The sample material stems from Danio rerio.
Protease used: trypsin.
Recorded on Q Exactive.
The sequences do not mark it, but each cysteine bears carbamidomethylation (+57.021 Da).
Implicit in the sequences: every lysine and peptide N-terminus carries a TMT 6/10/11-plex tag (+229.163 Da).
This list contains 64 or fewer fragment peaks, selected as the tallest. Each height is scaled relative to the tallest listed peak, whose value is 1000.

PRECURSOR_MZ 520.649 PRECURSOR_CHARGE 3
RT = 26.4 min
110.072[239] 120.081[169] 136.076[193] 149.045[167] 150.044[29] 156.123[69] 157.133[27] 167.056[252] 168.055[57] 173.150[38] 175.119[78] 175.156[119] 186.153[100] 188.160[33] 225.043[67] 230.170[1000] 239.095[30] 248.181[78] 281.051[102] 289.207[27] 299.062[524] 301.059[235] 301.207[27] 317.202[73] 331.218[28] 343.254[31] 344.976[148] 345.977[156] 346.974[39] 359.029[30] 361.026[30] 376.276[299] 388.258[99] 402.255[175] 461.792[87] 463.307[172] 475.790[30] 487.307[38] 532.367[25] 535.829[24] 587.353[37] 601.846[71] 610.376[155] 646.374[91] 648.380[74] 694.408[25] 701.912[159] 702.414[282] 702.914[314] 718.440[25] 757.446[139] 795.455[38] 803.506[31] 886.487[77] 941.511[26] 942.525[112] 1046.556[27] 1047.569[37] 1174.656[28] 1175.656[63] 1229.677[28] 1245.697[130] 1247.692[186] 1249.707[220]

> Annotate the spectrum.
376.276 y1 +K, 463.307 y2 +S, 610.376 y3 +F, 757.446 y4 +F, 886.487 y5 +E, 317.202 b1 +S, 803.506 b3 +KE, 402.255 b3^2, 475.790 b4^2 +F, 289.207 a1, 120.081 imm. F, 230.170 cleaved tag

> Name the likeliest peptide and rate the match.
SKEFFSK (secure, 99%)